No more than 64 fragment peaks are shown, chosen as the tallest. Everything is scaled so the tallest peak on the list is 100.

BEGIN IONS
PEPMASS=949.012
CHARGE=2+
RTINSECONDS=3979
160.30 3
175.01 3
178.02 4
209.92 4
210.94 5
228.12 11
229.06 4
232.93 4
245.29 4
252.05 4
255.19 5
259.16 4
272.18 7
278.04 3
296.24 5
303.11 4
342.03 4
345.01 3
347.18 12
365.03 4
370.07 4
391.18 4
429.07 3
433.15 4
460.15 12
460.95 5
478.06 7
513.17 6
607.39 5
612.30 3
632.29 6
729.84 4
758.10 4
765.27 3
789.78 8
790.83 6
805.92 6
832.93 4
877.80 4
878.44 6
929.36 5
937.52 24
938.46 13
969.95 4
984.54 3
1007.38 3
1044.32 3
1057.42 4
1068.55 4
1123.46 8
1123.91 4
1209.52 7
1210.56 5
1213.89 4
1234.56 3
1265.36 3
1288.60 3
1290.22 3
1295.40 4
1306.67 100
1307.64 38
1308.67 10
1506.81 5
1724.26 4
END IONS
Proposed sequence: LNYSLPSGQPVEVQLPR (near certain)
Modified residues: none | Chemical formula: C85H137N23O26 | Matched intensity: 54% | Cleavages seen: 10 of 16
Assignments: [(1306.67, "y12"), (1307.64, "y12 isotope"), (937.52, "y8"), (938.46, "y8 isotope"), (460.15, "b4-H2O"), (228.12, "b2"), (272.18, "y2"), (478.06, "b4"), (513.17, "y4"), (210.94, "b2-NH3"), (1506.81, "y14"), (255.19, "y2-NH3"), (391.18, "b3"), (1057.42, "b10"), (175.01, "y1"), (612.30, "y5"), (1288.60, "y12-H2O")]

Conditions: Proteolysis was carried out with trypsin. Ions fragmented via HCD. The fragment scans are low resolution (about ±0.5 m/z).